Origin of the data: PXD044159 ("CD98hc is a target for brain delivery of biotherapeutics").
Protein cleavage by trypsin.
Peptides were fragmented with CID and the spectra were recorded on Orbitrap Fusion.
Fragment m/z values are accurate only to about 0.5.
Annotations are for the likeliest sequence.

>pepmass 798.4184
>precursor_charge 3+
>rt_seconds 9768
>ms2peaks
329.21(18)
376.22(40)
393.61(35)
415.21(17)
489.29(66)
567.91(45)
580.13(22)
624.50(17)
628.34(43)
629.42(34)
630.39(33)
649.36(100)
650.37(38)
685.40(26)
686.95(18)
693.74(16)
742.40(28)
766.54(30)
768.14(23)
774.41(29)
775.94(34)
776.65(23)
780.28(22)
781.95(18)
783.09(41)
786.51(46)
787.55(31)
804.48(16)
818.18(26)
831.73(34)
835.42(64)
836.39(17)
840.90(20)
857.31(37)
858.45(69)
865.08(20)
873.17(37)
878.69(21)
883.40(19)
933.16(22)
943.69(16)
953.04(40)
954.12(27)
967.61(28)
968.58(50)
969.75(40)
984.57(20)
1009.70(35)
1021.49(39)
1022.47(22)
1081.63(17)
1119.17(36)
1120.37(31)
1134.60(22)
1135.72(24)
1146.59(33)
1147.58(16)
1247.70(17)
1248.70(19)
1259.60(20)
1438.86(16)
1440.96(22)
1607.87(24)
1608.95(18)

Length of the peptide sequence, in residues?
16 residues in total.

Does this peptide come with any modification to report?
Yes, it carries a TMT 6/10/11-plex tag on the N-terminus, carbamidomethylation on C10, carbamidomethylation on C14 and a TMT 6/10/11-plex tag on K16.

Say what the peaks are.
376.22 y1+
415.21 b2+
489.29 y2+
567.91 b8++
624.50 b9++
649.36 y3+ or b4+
686.95 y9++
780.28 y10++
786.51 y4+
804.48 b12++
835.42 b6+
836.39 b6+ iso1
857.31 y5+
873.17 y12++ or b13++
953.04 b14++
1009.70 b15++
1021.49 b7+
1022.47 b7+ iso1
1134.60 b8+
1146.59 y7+
1147.58 y7+ iso1
1247.70 b9+
1259.60 y8+
1607.87 b12+
1608.95 b12+ iso1

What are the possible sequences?
(+229.16)-GQSFSVWILC(+57.02)EAHC(+57.02)LK(+229.16) (prob. 99%)

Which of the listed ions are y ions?
y1, y2, y4, y5, y7, y8, y9 and y10.